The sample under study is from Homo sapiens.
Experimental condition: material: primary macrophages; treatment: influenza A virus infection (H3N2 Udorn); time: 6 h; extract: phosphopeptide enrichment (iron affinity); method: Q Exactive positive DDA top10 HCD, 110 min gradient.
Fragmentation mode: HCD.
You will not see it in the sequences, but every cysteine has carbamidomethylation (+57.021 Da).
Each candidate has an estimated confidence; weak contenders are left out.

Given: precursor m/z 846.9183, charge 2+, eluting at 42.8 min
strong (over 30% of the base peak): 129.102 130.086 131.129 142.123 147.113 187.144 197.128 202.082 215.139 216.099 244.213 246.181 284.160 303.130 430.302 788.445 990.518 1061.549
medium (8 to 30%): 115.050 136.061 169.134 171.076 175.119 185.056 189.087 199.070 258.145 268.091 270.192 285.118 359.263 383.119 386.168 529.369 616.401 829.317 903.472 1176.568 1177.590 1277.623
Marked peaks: y_1 = 147.113; y_2 = 246.181; y_3 = 359.263; y_4 = 430.302; y_5 = 529.369; y_6 = 616.401; y_8 = 788.445; y_9 = 903.472; y_10 = 990.518; y_11 = 1061.549; y_12 = 1176.568; y_13 = 1277.623; b_2 = 215.139; y_1-H2O = 129.102; y_1-NH3 = 130.086; b_2-H2O = 197.128; b_3-H2O = 284.160; a_2 = 187.144; internal-TS-H2O = 171.076; internal-TS = 189.087; internal-SN = 202.082; internal-NT = 216.099; internal-SVA = 258.145; internal-TSN-H2O = 285.118; internal-TSN = 303.130
Hits: {"ITSNTDASDGDSVALVK": 0.99}
Mods: none
Chemical formula: C69H117N19O30
Calculated mass: 1691.8214 Da
Mass error: +0.4 ppm
Intensity explained: 74%
Order taken from the database: I1-T2, S3-N4, G10-D11